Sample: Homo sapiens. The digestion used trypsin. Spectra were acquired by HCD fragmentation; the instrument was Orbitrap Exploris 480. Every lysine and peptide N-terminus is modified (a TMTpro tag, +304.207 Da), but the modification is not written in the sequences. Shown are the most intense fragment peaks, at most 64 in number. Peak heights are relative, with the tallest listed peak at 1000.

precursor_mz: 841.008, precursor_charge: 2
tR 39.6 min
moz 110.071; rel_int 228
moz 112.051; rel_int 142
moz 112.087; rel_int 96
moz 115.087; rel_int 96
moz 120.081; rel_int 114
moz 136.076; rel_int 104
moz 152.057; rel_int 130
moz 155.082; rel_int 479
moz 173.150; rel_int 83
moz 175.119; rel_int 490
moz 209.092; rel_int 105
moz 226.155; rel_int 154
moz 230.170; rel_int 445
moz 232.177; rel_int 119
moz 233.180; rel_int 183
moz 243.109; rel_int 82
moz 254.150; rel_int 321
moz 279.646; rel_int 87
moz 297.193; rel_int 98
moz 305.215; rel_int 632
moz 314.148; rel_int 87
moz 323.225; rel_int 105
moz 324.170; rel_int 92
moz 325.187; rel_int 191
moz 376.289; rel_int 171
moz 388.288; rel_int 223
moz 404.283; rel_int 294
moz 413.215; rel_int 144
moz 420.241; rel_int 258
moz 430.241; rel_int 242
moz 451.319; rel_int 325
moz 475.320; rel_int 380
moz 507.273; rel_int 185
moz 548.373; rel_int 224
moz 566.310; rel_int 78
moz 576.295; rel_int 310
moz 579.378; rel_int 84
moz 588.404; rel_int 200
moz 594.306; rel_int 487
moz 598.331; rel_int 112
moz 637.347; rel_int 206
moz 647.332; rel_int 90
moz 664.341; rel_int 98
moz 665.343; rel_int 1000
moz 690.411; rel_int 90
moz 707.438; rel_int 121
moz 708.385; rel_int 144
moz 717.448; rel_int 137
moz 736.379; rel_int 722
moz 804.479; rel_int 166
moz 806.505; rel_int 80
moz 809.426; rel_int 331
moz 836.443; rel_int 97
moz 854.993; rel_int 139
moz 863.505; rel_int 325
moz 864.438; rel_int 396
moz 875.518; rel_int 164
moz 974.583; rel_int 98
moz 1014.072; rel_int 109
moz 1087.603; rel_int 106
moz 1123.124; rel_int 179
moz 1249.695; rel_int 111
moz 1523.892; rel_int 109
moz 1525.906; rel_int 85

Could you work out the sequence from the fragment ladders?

Neutral precursor mass: 1680.001 Da, from m/z 841.008 at charge 2+.

y series, C-terminal residue first, counted from water plus a proton (19.018):
y1 451.319: +432.301 = K(+304.21)
y2 579.378: +128.059 = Q
y3 707.438: +128.060 = Q
y4 806.505: +99.067 = V
Step from the final y ion to the whole peptide (MH+): 874.50 = a gap, not read here

b series, N-terminal residue first, counted from a proton (1.007):
b1 404.283: +403.276 = V with the terminal +304.21
b2 475.320: +71.037 = A
b3 588.404: +113.084 = L/I
b4 717.448: +129.044 = E
b5 804.479: +87.031 = S
b6 875.518: +71.039 = A
b7 974.583: +99.065 = V
The gap from the last b ion to the whole peptide (MH+, less water) is 688.42, which corresponds to a gap, not read here

Matched peptide: VAIESAVQQK. Calculated mass: 1680.007 Da. Note that the steps do not separate L from I.

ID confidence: secure
Peak identities:
tag ion: 305.22
a1+: 376.29
b1+: 404.28
y1+: 451.32
b2+: 475.32
y2+: 579.38
b3+: 588.40
y3-NH3+: 690.41
y3+: 707.44
b4+: 717.45
b5+: 804.48
y4+: 806.51
b6+: 875.52
b7+: 974.58